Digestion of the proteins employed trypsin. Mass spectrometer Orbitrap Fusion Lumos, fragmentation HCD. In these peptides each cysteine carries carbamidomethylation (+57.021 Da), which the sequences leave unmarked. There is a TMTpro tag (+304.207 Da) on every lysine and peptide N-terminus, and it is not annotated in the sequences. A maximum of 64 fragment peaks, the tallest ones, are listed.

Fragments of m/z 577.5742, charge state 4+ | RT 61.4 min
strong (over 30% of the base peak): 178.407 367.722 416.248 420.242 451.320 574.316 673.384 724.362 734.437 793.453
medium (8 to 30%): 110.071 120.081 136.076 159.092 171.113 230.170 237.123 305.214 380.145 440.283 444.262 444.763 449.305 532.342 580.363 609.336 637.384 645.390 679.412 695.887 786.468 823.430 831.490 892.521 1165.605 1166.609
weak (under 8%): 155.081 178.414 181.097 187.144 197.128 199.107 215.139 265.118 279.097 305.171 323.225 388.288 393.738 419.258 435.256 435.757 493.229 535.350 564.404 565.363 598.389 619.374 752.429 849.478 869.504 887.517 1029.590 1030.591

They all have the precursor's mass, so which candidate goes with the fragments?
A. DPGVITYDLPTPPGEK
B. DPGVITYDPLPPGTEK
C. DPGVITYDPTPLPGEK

A - DPGVITYDLPTPPGEK. Matches among the b and y ions: 14 for A, 8 for B and 11 for C.

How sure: high
Annotation:
| m/z | ion |
|---|---|
| 416.25 | y_5^2+ |
| 673.38 | b_4 |
| 574.32 | b_3 |
| 734.44 | y_4 |
| 420.24 | b_1 |
| 451.32 | y_1 |
| 367.72 | y_4^2+ |
| 380.15 | internal TYD |
| 831.49 | y_5 |
| 637.38 | y_3 |
| 645.39 | a_4 |
| 786.47 | b_5 |
| 580.36 | y_2 |
| 136.08 | imm Y |
| 1166.61 | b_8 isotope |
| 237.12 | internal TY-CO |
| 305.21 | cleaved tag |
| 171.11 | internal PT-CO |
| 1165.61 | b_8 |
| 215.14 | internal IT |
| 493.23 | internal ITYD |
| 199.11 | internal PT |
| 181.10 | internal PT-H2O |
| 869.50 | b_6-H2O |
| 279.10 | internal YD |
| 265.12 | internal TY |
| 197.13 | internal IT-H2O |
| 155.08 | internal PG |
| 887.52 | b_6 |
| 187.14 | internal IT-CO |
| 619.37 | y_3-H2O |
| 1030.59 | y_7 isotope |
| 1029.59 | y_7 |